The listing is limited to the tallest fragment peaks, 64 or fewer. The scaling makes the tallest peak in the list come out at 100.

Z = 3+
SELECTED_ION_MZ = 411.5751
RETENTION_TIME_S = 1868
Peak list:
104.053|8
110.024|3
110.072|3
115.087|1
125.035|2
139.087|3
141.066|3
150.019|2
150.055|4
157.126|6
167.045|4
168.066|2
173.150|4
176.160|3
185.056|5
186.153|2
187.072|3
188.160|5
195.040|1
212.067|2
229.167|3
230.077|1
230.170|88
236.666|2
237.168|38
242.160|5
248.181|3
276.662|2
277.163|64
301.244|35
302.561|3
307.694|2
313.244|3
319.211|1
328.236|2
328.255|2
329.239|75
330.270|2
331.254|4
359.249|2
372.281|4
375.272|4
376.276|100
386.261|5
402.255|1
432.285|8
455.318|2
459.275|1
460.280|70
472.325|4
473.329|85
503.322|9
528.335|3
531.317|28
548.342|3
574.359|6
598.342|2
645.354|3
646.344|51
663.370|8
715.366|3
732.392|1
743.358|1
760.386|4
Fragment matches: y1 at 376.276, y2 at 473.329, y2^2 at 237.168, b1 at 329.239, b2 at 460.280, b3 at 531.317, b4 at 646.344, b5 at 760.386, y1-NH3 at 359.249, y2-H2O at 455.318, b5-NH3 at 743.358, a1 at 301.244, a2 at 432.285, a3 at 503.322, a5 at 732.392, int(AD) at 187.072, int(DN) at 230.077, imm(M) at 104.053, whole tag at 230.170
Proposed sequence: [+229.1629]-VMADNPK[+229.1629]
Posterior probability: 99%
Other candidates: none
Formula: C48[13C]8H95N11[15N]2O15S; Intensity explained: 75%; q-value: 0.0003; Order not shown by the fragments: none

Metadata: The sample analysed here came from Mus musculus. Sample conditions: material: skeletal muscle. Peptides were produced with trypsin as the protease. The instrument was Q Exactive HF.